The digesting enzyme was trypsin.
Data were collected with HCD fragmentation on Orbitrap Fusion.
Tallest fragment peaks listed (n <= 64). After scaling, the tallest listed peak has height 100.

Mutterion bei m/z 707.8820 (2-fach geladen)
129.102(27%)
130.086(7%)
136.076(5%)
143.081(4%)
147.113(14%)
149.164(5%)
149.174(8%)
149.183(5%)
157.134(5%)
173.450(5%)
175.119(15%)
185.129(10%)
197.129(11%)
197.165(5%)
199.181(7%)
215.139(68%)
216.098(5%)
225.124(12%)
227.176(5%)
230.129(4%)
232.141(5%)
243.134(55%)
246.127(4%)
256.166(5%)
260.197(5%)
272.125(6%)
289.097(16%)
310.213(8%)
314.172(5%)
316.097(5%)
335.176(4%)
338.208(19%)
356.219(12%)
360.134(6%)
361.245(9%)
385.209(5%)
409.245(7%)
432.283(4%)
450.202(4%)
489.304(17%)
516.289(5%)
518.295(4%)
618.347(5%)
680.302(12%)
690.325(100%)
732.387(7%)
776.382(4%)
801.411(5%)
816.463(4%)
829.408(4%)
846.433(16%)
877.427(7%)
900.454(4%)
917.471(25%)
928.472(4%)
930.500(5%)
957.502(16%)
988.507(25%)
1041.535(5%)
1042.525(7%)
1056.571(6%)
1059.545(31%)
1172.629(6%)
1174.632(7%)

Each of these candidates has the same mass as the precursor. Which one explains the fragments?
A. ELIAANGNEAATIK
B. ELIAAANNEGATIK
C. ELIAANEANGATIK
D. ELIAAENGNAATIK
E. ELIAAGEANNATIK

ELIAAANNEGATIK (B). b and y ions matched: 10 for A, 14 for B, 11 for C, 10 for D and 10 for E.

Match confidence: 99%
Fragment annotation: 147.113 y1, 260.197 y2, 361.245 y3, 432.283 y4, 489.304 y5, 618.347 y6, 732.387 y7, 846.433 y8, 917.471 y9, 988.507 y10, 1059.545 y11, 1172.629 y12, 243.134 b2, 356.219 b3, 129.102 y1-H2O, 130.086 y1-NH3, 829.408 y8-NH3, 1041.535 y11-H2O, 1042.525 y11-NH3, 225.124 b2-H2O, 338.208 b3-H2O, 409.245 b4-H2O, 215.139 a2, 143.081 int. AA, 157.134 int. IA-CO, 185.129 int. IA, 199.181 int. LI-CO, 227.176 int. LI, 256.166 int. IAA